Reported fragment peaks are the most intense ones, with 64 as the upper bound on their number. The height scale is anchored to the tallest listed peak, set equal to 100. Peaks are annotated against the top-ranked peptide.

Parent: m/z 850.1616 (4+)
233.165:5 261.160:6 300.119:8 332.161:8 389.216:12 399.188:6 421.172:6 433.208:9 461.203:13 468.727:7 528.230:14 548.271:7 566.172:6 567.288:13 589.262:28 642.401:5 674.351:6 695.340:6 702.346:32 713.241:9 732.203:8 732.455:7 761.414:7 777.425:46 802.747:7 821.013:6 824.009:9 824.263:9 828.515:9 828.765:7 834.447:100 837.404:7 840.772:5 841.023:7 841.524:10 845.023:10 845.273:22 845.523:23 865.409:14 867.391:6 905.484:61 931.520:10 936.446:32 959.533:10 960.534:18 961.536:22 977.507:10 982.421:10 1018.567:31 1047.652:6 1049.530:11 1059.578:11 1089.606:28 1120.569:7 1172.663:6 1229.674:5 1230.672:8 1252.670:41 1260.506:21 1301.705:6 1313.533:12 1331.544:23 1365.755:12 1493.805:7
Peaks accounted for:
- 567.288: y4
- 777.425: y6
- 389.216: y6 2+
- 834.447: y7
- 905.484: y8
- 1018.567: y9
- 1089.606: y10
- 1252.670: y11
- 1365.755: y12
- 1493.805: y13
- 977.507: y17 2+
- 261.160: b2
- 548.271: b5
- 695.340: b6
- 867.391: b8
- 982.421: b9
- 1260.506: b11
- 1331.544: b12
- 1313.533: b12-H2O
- 233.165: a2
- 332.161: internal PAY
- 421.172: internal YEQ
- 461.203: internal PAYE
- 589.262: internal PAYEQ
- 702.346: internal PAYEQI
Possible sequences:
1) IFASEFGDDYDAIPAYEQIYALAGPIQTYR, 0.99
Modified residues: none; Calculated monoisotopic mass: 3396.6190 Da; Error: -0.5 ppm; Cleavages seen: 17 of 29; Protein: Slr1855 protein (slr1855, P73606); Protein positions: 218-247; Protein's organism: Synechocystis sp.; Measured neutral mass: 3396.617 Da; Stretches of unproven order: I1-F2, A3-E5, G7-D8, Y10-D11, P14-E17, P25-I26, Q27-R30

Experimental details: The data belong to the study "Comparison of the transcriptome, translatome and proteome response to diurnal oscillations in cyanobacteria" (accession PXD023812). The sample material stems from Synechocystis sp. PCC 6803 substr. GT-I. Sample details: strain: PCC 6803 substrain GT-I; material: cells; medium: BG-11; setting: turbidostat photobioreactor, artificial day-night light regime, 7% CO2. Protein cleavage by trypsin. Mass spectrometer Q Exactive HF, fragmentation HCD.